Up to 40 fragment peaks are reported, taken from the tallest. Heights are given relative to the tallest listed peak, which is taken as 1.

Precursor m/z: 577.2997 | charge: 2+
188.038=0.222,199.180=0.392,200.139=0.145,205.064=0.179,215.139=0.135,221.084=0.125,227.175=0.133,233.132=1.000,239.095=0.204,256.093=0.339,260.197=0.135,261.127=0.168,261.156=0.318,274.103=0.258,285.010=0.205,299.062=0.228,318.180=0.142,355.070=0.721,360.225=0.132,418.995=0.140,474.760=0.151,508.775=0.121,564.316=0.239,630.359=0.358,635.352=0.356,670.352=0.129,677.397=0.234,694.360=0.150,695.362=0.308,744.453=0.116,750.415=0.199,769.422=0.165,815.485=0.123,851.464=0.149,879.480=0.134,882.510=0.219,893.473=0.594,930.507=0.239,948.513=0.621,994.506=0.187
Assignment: M(+15.99)ISELGFVNK (firm)
Elemental formula: C51H84N12O16S
Monoisotopic mass: 1152.5849 Da
Error: -0.0 ppm
Bonds covered: 5 of 9
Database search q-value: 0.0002
From protein: Phosphate-binding protein (CT0895, Q8KDZ9)
Location: 261-270
Residues the ladder does not order: M1-I2, S3-E4, G6-F7, N9-K10
What each peak is:
* 233.132 = a2
* 261.127 = b2
* 261.156 = y2
* 318.180 = internal LGF
* 360.225 = y3
* 564.316 = y5
* 677.397 = y6
* 893.473 = y8

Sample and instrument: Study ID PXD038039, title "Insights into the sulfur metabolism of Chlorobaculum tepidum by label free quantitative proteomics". Species sampled: Chlorobaculum tepidum TLS. Recorded for this sample: material: extracellular sulfur globules; time: 40 hours post incubation. The peptides result from digestion with trypsin. For these spectra the fragmentation method was HCD.